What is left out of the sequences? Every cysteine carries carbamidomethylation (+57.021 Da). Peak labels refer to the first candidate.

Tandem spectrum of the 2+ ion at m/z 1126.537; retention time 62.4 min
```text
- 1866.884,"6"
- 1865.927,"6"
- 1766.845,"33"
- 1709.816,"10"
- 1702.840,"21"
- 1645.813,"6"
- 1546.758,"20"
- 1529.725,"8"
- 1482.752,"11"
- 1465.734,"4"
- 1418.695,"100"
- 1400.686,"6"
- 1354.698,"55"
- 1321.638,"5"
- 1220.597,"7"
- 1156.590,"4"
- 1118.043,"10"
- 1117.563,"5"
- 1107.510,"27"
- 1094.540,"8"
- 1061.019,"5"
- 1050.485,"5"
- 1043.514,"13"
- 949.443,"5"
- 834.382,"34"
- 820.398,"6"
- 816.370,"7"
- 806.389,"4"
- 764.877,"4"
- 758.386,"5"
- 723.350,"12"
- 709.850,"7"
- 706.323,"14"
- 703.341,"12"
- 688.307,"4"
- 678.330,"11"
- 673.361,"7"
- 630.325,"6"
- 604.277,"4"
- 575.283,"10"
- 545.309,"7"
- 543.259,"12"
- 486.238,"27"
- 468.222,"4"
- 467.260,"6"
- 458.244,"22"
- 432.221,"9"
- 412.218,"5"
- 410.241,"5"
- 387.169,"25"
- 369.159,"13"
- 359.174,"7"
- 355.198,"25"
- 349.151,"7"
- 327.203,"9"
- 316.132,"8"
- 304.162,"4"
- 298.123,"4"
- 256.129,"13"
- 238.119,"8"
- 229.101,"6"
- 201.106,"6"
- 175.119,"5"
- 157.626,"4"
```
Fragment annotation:
175.12 → y1
201.11 → a2
229.10 → b2
238.12 → PSA-H2O internal
256.13 → PSA internal
298.12 → b3-H2O
304.16 → y2
316.13 → b3
349.15 → GYQ internal
355.20 → PSAV internal
359.17 → a4
369.16 → b4-H2O
387.17 → b4
412.22 → PSAVG internal
432.22 → y3
458.24 → a5
486.24 → b5
543.26 → b6
545.31 → y4
575.28 → PSAVGY internal
673.36 → y6
678.33 → a7
688.31 → b7-H2O
706.32 → b7
709.85 → y13^2+
764.88 → y14-H2O^2+
806.39 → a8
816.37 → b8-H2O
820.40 → y7
834.38 → b8
949.44 → y8
1043.51 → y10-CH4SO
1050.49 → y9
1061.02 → y20^2+
1094.54 → precursor-CH4SO^2+
1107.51 → y10
1156.59 → y11-CH4SO
1220.60 → y11
1321.64 → y12
1354.70 → y13-CH4SO
1400.69 → y13-H2O
1418.70 → y13
1482.75 → y14-CH4SO
1529.73 → y14-NH3
1546.76 → y14
1645.81 → y15-CH4SO
1702.84 → y16-CH4SO
1709.82 → y15
1766.85 → y16
Candidate sequences: {"MPSAVGYQPTLGTEM(+15.99)GALQER": "99%"}
Modified residues: oxidation on M15
Chemical formula: C95H154N26O33S2
Monoisotopic mass: 2251.0613 Da
Explained intensity: 87%
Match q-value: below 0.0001
Source protein: ATP synthase subunit beta, chloroplastic (atpB, D1J7B4)
Observed mass: 2251.059 Da
Order not fixed by the main ion series: G16-A17

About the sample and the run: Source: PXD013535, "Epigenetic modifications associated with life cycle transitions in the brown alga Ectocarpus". The specimen is from Ectocarpus siliculosus. Experimental condition: strain: Ec32; material: histones from isolated nuclei; extract: acid-extracted histones, SDS-PAGE gel band, protease digest. Protease for the digest: trypsin. Fragmentation by HCD; spectra measured on Q Exactive HF-X.